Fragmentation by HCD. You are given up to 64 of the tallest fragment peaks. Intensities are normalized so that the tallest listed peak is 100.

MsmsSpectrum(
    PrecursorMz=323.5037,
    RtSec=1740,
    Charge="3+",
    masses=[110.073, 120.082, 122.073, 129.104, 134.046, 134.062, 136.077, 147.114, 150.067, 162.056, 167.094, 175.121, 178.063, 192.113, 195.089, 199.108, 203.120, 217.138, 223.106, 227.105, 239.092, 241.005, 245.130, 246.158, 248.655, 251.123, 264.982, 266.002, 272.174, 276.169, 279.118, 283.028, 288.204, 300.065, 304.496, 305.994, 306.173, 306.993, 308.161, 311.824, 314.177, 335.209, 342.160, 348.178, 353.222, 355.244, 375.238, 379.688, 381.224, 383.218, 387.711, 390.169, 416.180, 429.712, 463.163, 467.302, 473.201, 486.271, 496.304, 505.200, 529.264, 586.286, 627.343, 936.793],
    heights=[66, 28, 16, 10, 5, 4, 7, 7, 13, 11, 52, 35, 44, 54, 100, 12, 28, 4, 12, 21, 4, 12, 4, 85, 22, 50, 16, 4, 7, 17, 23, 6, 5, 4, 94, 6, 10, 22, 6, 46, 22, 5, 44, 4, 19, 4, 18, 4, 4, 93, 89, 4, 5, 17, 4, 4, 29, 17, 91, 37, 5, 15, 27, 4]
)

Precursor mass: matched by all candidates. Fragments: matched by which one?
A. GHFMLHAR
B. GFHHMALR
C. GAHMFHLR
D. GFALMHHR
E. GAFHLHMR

A, that is, GHFMLHAR.

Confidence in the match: 99%
Fragment assignments: y1 (175.121), y2 (246.158), y3 (383.218), y3++ (192.113), y4 (496.304), y4++ (248.655), y5 (627.343), y5++ (314.177), y6++ (387.711), y7+++ (304.496), b2 (195.089), b3 (342.160), b4 (473.201), b5 (586.286), a2 (167.094), int. FM-CO (251.123), int. FM (279.118), int. HFM (416.180), int. HFML (529.264), imm H (110.073), imm F (120.082)